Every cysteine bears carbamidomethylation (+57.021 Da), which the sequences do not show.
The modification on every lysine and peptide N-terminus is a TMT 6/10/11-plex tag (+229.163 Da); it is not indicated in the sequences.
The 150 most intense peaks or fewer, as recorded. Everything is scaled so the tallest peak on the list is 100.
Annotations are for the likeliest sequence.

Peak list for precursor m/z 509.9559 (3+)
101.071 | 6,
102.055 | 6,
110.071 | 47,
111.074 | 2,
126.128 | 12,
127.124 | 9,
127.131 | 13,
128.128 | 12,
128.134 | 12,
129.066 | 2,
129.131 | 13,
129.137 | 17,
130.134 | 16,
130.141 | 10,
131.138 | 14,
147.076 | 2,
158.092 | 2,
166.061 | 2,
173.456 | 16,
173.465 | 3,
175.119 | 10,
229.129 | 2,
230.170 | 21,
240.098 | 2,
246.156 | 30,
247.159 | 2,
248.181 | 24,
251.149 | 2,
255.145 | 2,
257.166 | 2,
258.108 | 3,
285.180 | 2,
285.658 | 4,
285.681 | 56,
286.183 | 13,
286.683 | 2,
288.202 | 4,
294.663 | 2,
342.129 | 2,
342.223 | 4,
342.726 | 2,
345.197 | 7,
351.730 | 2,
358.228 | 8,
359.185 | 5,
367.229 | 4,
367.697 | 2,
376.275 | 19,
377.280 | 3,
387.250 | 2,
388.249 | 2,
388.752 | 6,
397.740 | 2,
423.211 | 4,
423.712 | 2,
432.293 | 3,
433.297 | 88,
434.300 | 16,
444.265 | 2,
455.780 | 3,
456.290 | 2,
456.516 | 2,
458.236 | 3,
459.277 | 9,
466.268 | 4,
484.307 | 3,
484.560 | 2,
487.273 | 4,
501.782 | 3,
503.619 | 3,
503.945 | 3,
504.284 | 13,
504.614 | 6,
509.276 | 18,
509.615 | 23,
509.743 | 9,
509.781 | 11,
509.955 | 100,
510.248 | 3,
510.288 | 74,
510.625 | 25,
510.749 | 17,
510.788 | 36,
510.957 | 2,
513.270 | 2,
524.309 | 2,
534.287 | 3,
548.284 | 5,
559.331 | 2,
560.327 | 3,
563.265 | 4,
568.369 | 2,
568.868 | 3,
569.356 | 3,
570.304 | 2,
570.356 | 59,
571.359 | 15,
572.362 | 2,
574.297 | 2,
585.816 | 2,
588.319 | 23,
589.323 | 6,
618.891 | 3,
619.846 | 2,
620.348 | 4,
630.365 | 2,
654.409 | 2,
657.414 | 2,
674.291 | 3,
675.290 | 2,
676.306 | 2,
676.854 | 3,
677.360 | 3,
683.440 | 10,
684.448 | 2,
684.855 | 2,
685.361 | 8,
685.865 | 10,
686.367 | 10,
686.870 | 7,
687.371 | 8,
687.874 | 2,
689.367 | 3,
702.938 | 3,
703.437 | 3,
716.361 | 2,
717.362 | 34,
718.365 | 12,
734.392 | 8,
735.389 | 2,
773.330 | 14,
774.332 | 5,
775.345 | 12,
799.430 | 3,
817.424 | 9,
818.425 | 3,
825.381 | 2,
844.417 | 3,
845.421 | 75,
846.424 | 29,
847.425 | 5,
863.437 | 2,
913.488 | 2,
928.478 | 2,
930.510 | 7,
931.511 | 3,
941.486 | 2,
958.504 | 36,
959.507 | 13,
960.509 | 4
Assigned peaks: 376.275 -> y(1) | 433.297 -> y(2) | 570.356 -> y(3) | 285.681 -> y(3) 2+ | 683.440 -> y(4) | 342.223 -> y(4) 2+ | 585.816 -> y(8) 2+ | 358.228 -> b(1) | 459.277 -> b(2) | 588.319 -> b(3) | 717.362 -> b(4) | 845.421 -> b(5) | 958.504 -> b(6) | 548.284 -> b(7) 2+ | 397.740 -> y(5)-NH3 2+ | 570.304 -> b(3)-H2O | 941.486 -> b(6)-NH3 | 560.327 -> a(3) | 689.367 -> a(4) | 817.424 -> a(5) | 930.510 -> a(6) | 504.284 -> p-NH3 3+ | 509.955 -> p 3+ | 240.098 -> int(EQ-H2O) | 251.149 -> int(IH) | 258.108 -> int(EQ) | 101.071 -> immonium Q | 102.055 -> immonium E | 110.071 -> immonium H | 230.170 -> intact tag | 126.128 -> reporter | 127.124 -> reporter | 127.131 -> reporter | 128.128 -> reporter | 128.134 -> reporter | 129.131 -> reporter | 129.137 -> reporter | 130.134 -> reporter | 130.141 -> reporter | 131.138 -> reporter | 111.074 -> immonium H iso1 | 286.183 -> y(3) 2+ iso1 | 286.683 -> y(3) 2+ iso2 | 342.726 -> y(4) 2+ iso1 | 377.280 -> y(1) iso1 | 434.300 -> y(2) iso1 | 510.288 -> p 3+ iso1 | 510.625 -> p 3+ iso2 | 510.957 -> p 3+ iso3 | 571.359 -> y(3) iso1 | 572.362 -> y(3) iso2 | 589.323 -> b(3) iso1 | 684.448 -> y(4) iso1 | 718.365 -> b(4) iso1 | 818.425 -> a(5) iso1 | 846.424 -> b(5) iso1 | 847.425 -> b(5) iso2 | 931.511 -> a(6) iso1 | 959.507 -> b(6) iso1 | 960.509 -> b(6) iso2
Sequence: QTEEQIHGK (0.99)
Modifications: only the fixed ones
Formula: C60[13C]8H112N16[15N]2O21
Calculated mass: 1526.8459 Da
Precursor mass error: +0.0 ppm
Matched intensity: 68%
Cleavages seen: 8 of 8
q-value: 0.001
Source protein: Semenogelin-2 (SEMG2, Q02383)
Protein positions: 377-385
Species: Homo sapiens
Stretches of unproven order: none

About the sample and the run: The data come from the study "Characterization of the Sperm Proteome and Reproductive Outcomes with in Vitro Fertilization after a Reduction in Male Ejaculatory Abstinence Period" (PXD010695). Taxonomy: Homo sapiens. Conditions of this sample: material: sperm from semen; clinical group: normal. Enzyme: trypsin. Which instrument and fragmentation? Orbitrap Fusion and HCD.